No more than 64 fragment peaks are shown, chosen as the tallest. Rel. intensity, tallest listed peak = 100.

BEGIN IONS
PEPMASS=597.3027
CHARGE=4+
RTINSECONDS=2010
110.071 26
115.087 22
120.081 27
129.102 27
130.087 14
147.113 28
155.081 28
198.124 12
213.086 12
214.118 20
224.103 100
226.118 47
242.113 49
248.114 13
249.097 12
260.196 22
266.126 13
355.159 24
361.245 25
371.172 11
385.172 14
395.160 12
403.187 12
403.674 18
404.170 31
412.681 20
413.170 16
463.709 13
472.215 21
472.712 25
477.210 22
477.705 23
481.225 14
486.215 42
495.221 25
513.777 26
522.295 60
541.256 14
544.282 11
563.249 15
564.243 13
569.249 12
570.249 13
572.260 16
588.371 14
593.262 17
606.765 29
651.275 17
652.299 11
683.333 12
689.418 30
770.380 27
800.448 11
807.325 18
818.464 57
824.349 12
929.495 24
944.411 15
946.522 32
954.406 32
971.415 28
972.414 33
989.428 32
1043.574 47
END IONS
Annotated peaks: 224.10 is int. PGS-H2O; 522.30 is y9 2+; 818.46 is y7; 242.11 is int. PGS; 1043.57 is y9; 226.12 is int. PQ; 486.22 is b8-H2O 2+; 972.41 is b8-NH3; 946.52 is y8; 989.43 is b8; 689.42 is y6; 606.77 is b11-H2O 2+; 155.08 is int. PG; 147.11 is y1; 971.42 is b8-H2O; 120.08 is imm F; 129.10 is y1-H2O; 110.07 is imm H; 513.78 is y9-NH3 2+; 495.22 is b8 2+; 361.25 is y3; 355.16 is int. PQE; 929.50 is y8-NH3; 260.20 is y2; 412.68 is b7-H2O 2+; 651.28 is b5-NH3; 413.17 is b7-NH3 2+; 572.26 is b10 2+; 563.25 is b10-H2O 2+; 385.17 is b3-H2O; 588.37 is y5; 130.09 is y1-NH3; 248.11 is b2-H2O; 570.25 is int. PQETN; 266.13 is b2; 403.19 is b3; 683.33 is int. PQETNL; 198.12 is int. PQ-CO; 249.10 is b2-NH3; 824.35 is b7-H2O; 800.45 is y7-H2O
Proposed peptides:
* QHHHQSSFPGSLPQETNLTLK	almost certain, 99%
Molecular formula: C104H160N32O33
Calculated mass: 2385.1826 Da
Precursor mass error: -0.4 ppm
Matched intensity: 73%
Measured neutral mass: 2385.182 Da

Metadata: Experimental condition: run type: standard. Fragmentation was done with HCD. The sample consists of synthetic peptides.